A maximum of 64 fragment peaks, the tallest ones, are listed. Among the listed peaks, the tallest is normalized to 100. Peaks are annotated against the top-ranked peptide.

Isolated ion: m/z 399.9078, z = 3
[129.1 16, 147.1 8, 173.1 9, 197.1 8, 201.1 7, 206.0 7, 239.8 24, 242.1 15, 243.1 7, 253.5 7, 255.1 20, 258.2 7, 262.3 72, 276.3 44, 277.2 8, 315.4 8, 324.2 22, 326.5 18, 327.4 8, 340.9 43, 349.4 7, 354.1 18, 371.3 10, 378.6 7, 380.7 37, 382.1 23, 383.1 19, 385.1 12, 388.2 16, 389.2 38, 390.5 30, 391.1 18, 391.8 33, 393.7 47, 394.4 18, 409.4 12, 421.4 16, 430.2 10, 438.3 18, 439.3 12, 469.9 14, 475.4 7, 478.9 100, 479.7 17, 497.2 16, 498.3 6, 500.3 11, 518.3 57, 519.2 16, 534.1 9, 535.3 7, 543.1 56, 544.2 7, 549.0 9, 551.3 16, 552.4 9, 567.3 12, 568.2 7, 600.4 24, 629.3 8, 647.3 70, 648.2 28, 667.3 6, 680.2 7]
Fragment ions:
y1-H2O: 129.1
y1: 147.1
b2: 242.1
y2-H2O: 258.2
y2 or b5 2+: 276.3
y5 2+: 324.2
b6 2+: 340.9
y3-H2O: 371.3
y6 2+: 380.7
y3: 389.2
y7-H2O 2+ or b4-NH3: 421.4
y7 2+: 430.2
b4: 438.3
y8 2+: 478.9
y4: 518.3
y4 M+1: 519.2
y9 2+: 543.1
b5: 551.3
y5: 647.3
y5 M+1: 648.2
Suggested sequence: LKPVLEEIEK
ID confidence: firm
Could also be: -
PTMs: none | Mass error: -0.1 ppm | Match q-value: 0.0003 | Measured neutral mass: 1196.702 Da | Residues the ladder does not order: I8-E9

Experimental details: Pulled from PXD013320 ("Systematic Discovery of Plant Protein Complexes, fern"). Origin (species): Ceratopteris richardii. Recorded for this sample: run type: fraction series; material: frond extract; extract: native extract, size exclusion chromatography. The proteins had been digested by trypsin. Instrument | Orbitrap Fusion. The fragment scans are low resolution (about ±0.5 m/z).